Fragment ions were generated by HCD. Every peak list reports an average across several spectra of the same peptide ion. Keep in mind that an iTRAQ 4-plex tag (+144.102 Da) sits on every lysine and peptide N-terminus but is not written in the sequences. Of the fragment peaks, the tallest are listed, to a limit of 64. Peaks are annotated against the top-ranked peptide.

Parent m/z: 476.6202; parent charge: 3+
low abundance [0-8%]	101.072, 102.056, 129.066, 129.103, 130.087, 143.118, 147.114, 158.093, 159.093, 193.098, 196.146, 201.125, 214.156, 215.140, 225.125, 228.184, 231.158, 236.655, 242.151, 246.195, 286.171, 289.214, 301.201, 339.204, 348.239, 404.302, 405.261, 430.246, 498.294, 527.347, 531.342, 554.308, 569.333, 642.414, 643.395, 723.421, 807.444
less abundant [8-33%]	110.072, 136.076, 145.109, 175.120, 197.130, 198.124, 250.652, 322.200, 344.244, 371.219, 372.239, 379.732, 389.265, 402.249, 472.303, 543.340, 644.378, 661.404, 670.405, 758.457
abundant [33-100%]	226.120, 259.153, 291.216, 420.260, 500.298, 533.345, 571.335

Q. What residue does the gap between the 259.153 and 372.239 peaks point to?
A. They sit 113.086 apart, and that matches leucine or isoleucine (L/I) (residue mass 113.084).

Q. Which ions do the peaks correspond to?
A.
101.072  Q immonium
102.056  E immonium
145.109  intact tag
197.130  internal VP
198.124  internal PQ-CO
214.156  internal LQ-CO
226.120  internal PQ
231.158  a1
242.151  internal LQ
259.153  b1
291.216  y1
322.200  y4-H2O++
339.204  internal PQI
344.244  a2
371.219  y5-NH3++
372.239  b2
379.732  y5++
402.249  y2-H2O
420.260  y2
472.303  a3
500.298  b3
533.345  y3
543.340  a4
554.308  b4-NH3
571.335  b4
642.414  a5
643.395  y4-H2O
644.378  y4-NH3
661.404  y4
670.405  b5
758.457  y5

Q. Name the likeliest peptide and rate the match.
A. NLQAVPQIEK - 99%